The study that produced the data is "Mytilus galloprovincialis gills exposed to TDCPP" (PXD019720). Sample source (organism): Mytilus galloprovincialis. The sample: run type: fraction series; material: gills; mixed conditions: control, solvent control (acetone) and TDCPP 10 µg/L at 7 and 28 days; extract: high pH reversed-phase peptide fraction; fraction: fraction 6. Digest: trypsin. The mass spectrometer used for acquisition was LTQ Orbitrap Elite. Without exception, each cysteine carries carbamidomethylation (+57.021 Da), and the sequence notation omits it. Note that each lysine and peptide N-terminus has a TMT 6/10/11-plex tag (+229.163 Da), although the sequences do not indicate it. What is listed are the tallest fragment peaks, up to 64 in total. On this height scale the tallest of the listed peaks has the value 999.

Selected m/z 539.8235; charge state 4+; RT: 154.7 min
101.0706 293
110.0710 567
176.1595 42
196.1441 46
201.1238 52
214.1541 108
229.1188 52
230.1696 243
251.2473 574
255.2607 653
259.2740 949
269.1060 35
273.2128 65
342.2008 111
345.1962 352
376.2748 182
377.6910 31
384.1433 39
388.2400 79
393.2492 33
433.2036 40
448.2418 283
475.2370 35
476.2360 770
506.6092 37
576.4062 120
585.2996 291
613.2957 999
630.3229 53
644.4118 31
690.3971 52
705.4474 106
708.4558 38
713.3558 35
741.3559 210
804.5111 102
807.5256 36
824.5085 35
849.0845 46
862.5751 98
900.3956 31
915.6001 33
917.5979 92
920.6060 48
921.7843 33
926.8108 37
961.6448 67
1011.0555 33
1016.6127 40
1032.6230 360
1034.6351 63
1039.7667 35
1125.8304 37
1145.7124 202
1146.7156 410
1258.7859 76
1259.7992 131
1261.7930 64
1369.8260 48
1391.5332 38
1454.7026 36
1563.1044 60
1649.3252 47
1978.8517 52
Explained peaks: immonium Q = 101.0706, immonium H = 110.0710, intact tag = 230.1696, int(ILD) = 342.2008, b1 = 345.1962, y1 = 376.2748, a2 = 448.2418, b2 = 476.2360, a3 = 585.2996, b3 = 613.2957, a4 = 713.3558, b4 = 741.3559, y3 = 862.5751, y4 = 961.6448
Candidates, best first:
1. DMHQILDLVEKK (firm)
Elemental formula: C88[13C]12H169N20[15N]3O26S; Theoretical neutral mass: 2155.2643 Da; Share of listed intensity explained: 45%; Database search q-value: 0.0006; Protein: Tryptophan--tRNA ligase, cytoplasmic (MGAL_10B021588, A0A8B6CDT5); Species: Mytilus galloprovincialis; Neutral mass: 2155.265 Da; Order taken from the database: I5-L8, E10-K11